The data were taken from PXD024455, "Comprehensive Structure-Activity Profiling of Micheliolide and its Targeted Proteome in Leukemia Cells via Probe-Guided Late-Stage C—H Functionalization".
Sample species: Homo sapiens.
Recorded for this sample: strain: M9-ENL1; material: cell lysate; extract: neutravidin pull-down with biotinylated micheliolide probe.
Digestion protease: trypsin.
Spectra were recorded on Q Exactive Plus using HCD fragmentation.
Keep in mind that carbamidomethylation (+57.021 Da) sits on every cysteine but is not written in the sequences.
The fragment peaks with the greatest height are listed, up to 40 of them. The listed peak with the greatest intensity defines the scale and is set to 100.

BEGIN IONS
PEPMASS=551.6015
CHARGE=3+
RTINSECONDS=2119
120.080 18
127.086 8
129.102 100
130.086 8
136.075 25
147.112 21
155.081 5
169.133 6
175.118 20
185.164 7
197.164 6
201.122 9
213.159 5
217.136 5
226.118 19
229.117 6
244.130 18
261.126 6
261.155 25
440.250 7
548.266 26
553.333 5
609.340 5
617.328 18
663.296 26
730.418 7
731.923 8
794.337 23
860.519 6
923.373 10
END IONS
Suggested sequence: IDKLM(ox)IEMDGTENK
Chance of being right: 99%
Not ruled out: none found
Modified residues: oxidation on M5 | Theoretical neutral mass: 1651.7797 Da | Error: +1.8 ppm | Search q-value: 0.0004 | Source protein: Alpha-enolase (ENO1, P06733) | Organism: Homo sapiens | Measured neutral mass: 1651.783 Da
Peak identities:
147.11  y1
261.16  y2
548.27  y5
663.30  y6
794.34  y7
923.37  y8
229.12  b2
617.33  b5
730.42  b6
129.10  y1-H2O
130.09  y1-NH3
244.13  y2-NH3
553.33  b5-CH4SO
201.12  a2
261.13  int. LM(ox)